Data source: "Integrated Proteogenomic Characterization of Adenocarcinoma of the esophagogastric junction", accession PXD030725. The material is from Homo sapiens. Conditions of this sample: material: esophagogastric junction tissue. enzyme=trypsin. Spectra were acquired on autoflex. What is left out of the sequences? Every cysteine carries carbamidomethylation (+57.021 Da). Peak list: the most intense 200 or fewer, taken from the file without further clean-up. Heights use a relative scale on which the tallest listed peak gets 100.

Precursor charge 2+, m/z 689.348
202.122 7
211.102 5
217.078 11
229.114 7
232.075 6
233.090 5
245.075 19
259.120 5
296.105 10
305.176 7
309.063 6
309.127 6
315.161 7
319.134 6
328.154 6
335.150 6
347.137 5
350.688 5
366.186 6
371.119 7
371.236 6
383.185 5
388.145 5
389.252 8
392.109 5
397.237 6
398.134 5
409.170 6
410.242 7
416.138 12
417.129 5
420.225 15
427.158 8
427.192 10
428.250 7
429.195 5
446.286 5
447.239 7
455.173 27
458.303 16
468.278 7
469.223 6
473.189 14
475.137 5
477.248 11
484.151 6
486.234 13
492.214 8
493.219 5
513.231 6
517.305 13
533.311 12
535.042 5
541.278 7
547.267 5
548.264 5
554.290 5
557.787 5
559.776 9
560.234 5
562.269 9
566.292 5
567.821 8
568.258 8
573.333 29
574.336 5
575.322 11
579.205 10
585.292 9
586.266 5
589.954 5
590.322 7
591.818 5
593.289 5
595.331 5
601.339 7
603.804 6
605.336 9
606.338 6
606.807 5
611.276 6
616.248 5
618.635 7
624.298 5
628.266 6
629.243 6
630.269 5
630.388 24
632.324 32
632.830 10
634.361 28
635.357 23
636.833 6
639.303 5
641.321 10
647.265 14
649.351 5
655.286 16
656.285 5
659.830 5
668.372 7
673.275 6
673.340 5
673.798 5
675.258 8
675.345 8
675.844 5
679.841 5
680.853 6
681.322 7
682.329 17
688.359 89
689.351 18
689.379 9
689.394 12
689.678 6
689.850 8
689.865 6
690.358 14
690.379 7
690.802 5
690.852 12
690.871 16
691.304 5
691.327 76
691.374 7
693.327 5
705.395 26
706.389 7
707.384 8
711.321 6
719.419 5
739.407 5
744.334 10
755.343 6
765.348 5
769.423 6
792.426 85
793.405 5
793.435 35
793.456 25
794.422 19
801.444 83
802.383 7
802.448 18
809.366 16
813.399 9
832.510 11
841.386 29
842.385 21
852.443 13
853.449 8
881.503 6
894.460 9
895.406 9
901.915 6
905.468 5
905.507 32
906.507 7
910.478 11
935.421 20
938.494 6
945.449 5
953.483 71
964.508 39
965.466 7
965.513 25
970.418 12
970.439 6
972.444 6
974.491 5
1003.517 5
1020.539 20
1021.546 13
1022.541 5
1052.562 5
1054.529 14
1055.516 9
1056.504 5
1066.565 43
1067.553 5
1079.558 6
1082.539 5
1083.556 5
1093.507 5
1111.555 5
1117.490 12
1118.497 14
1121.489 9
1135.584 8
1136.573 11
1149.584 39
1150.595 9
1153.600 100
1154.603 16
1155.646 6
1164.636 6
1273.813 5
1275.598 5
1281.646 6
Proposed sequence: EVEDLSATLLCK (very high, 99%)
Bonds covered: 8 of 11 | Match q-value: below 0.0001 | Protein match: Myomegalin (PDE4DIP, Q5VU43) | Protein positions: 593-604 | Observed mass: 1376.681 Da
Ions assigned:
* 229.114 = b2
* 420.225 = y3
* 455.173 = b4-H2O
* 473.189 = b4
* 533.311 = y4
* 566.292 = y10-H2O²⁺
* 568.258 = b5-H2O
* 586.266 = b5
* 634.361 = y5
* 655.286 = b6-H2O
* 656.285 = b6-H2O 13C
* 689.351 = precursor²⁺
* 705.395 = y6
* 744.334 = b7
* 792.426 = y7
* 793.435 = y7 13C
* 905.507 = y8
* 906.507 = y8 13C
* 1003.517 = y9-NH3
* 1020.539 = y9
* 1021.546 = y9 13C
* 1022.541 = y9 13C2
* 1149.584 = y10
* 1150.595 = y10 13C
Probable co-eluting peptide: DEGNYLDDALVR (2+, m/z 690.32): b2 245.075, b4 416.138, y5 573.333, b5 579.205, y6 688.359, y7 801.444, y8 964.508